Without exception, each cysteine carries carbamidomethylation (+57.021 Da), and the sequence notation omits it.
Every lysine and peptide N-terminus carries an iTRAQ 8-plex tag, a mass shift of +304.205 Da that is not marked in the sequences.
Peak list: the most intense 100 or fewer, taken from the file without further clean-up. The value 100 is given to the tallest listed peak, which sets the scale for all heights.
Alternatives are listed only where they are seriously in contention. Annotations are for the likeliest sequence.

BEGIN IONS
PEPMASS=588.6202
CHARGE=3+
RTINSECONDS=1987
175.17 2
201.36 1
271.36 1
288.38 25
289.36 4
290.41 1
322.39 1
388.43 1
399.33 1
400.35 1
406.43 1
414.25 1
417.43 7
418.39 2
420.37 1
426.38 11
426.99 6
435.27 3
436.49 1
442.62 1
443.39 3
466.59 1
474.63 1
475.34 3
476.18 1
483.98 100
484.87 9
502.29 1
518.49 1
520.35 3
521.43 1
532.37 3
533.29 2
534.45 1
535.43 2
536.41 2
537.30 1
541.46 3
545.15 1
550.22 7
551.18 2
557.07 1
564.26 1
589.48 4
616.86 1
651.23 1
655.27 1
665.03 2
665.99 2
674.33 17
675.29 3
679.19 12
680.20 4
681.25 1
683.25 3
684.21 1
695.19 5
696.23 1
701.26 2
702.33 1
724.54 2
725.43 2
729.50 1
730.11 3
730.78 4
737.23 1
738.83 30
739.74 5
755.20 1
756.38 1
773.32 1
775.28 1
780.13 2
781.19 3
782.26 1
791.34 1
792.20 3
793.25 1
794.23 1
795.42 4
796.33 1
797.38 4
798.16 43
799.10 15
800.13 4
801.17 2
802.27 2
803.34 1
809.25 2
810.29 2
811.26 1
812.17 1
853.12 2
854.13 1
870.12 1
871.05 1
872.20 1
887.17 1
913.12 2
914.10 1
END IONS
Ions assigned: 483.98 is y7(2+) | 798.16 is b4 | 738.83 is b9(2+) | 288.38 is y2 | 674.33 is b8(2+) | 799.10 is b4 13C | 426.38 is y6(2+) | 795.42 is b10(2+) | 532.37 is y4 | 541.46 is y8(2+) | 520.35 is b2 | 535.43 is b6(2+) | 175.17 is y1 | 533.29 is y4 13C | 521.43 is b2 13C
Call: TNYDDRYDEIR [99%]
Molecular formula: C68[13C]7H114N21[15N]O27; Precursor mass error: -2.3 ppm; Bonds covered: 9 of 10; Order not fixed by the main ion series: T1-N2

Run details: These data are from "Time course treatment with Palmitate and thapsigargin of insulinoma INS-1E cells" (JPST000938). Sample: Rattus rattus. The protein sample was treated with trypsin for digestion. Acquisition details: instrument LTQ Orbitrap Velos, fragmentation CID. Fragment m/z values are accurate only to about 0.5.